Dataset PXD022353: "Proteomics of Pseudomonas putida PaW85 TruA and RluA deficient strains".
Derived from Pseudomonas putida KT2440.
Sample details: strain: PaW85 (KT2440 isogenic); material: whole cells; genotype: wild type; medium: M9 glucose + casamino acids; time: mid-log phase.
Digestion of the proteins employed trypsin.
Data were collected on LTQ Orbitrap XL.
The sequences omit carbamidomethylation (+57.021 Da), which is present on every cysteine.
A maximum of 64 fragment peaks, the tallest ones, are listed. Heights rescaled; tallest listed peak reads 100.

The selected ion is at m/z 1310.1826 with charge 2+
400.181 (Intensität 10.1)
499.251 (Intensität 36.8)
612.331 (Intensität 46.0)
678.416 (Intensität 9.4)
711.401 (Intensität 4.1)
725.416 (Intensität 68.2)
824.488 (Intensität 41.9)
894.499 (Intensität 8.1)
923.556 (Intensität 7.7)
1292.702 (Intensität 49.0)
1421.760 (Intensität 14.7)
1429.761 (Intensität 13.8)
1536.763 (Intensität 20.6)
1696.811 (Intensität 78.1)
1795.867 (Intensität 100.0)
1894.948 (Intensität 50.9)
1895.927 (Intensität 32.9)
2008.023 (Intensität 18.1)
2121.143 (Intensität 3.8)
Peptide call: AAQEVLLVVCDEPTSITDAYALIK (probable, 90%)
Formula: C116H191N27O39S
Calculated mass: 2618.3513 Da
Intensity explained: 92%
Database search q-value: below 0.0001
Protein match: Flagellar synthesis regulator, putative ATPase (PP_4342, Q88EW0)
Residues: 139-162
Organism: Pseudomonas putida
Precursor neutral mass: 2618.351 Da
Residues the ladder does not order: A1-E4, P13-I16, T17-D18, A19-K24
Labelled peaks: 400.181: b4 | 499.251: b5 | 612.331: b6 | 678.416: y6 | 725.416: b7 | 824.488: b8 | 894.499: y8 | 923.556: b9 | 1292.702: y12 | 1421.760: y13 | 1536.763: y14 | 1696.811: y15 | 1795.867: y16 | 1894.948: y17 | 2008.023: y18 | 2121.143: y19